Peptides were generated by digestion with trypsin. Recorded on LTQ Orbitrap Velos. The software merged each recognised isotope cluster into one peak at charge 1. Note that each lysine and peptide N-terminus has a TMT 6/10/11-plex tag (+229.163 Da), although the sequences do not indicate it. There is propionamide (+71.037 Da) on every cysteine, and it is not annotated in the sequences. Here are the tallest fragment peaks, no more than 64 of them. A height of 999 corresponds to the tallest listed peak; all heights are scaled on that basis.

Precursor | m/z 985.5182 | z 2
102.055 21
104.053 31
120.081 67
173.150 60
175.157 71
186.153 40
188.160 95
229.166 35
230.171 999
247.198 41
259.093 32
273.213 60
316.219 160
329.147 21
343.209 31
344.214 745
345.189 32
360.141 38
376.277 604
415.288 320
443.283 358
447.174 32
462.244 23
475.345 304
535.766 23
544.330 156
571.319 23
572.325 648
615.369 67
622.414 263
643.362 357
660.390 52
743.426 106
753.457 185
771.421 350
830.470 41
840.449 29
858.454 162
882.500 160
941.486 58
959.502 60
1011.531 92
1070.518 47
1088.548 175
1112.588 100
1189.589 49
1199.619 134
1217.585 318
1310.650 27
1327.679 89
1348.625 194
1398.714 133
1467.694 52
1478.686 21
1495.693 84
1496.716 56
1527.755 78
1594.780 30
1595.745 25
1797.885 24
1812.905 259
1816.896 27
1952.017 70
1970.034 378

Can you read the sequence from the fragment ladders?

With m/z 985.5182 and charge 2+, the precursor has a neutral mass of 1969.022 Da.

Stepping through the y ions from the C-terminus, beginning from water plus a proton (19.018):
y1 376.277: +357.259 = K(+229.16)
y2 475.345: +99.068 = V
y3 622.414: +147.069 = F
y4 753.457: +131.043 = M
y5 882.500: +129.043 = E
y6 1011.531: +129.031 = E
y7 1112.588: +101.057 = T
y8 1199.619: +87.031 = S
y9 1327.679: +128.060 = Q
y10 1398.714: +71.035 = A
y11 1527.755: +129.041 = E
MH+ minus the last y ion: 442.27 = perhaps G + R, or N + V, after taking off the terminal +229.16 (order unknown)

b ions in order from the N-terminus, measured from a proton (1.007):
b1 344.214: +343.207 = N with the terminal +229.16
b2 443.283: +99.069 = V
b3 572.325: +129.042 = E
b4 643.362: +71.037 = A
b5 771.421: +128.059 = Q
b6 858.454: +87.033 = S
b7 959.502: +101.048 = T
b8 1088.548: +129.046 = E
b9 1217.585: +129.037 = E
b10 1348.625: +131.040 = M
b11 1495.693: +147.068 = F
The whole peptide (MH+ - H2O) lies 456.33 above the last b ion, matching perhaps K(+229.16) + V (order unknown)

Match: NVEAQSTEEMFVK, calculated mass 1969.023 Da.

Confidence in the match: confident
Peak labels: 102.055: immonium E, 104.053: immonium M, 120.081: immonium F, 230.171: intact tag, 259.093: int EE, 316.219: a1, 329.147: int EAQ, 344.214: b1, 360.141: int TEE, 376.277: y1, 415.288: a2, 443.283: b2, 447.174: int STEE, 475.345: y2, 544.330: a3, 572.325: b3, 615.369: a4, 622.414: y3, 643.362: b4, 743.426: a5, 753.457: y4, 771.421: b5, 840.449: b6-H2O, 858.454: b6, 882.500: y5, 941.486: b7-H2O, 959.502: b7, 1011.531: y6, 1088.548: b8, 1112.588: y7, 1189.589: a9, 1199.619: y8, 1217.585: b9, 1310.650: y9-NH3, 1327.679: y9, 1348.625: b10, 1398.714: y10, 1467.694: a11, 1495.693: b11, 1527.755: y11, 1970.034: precursor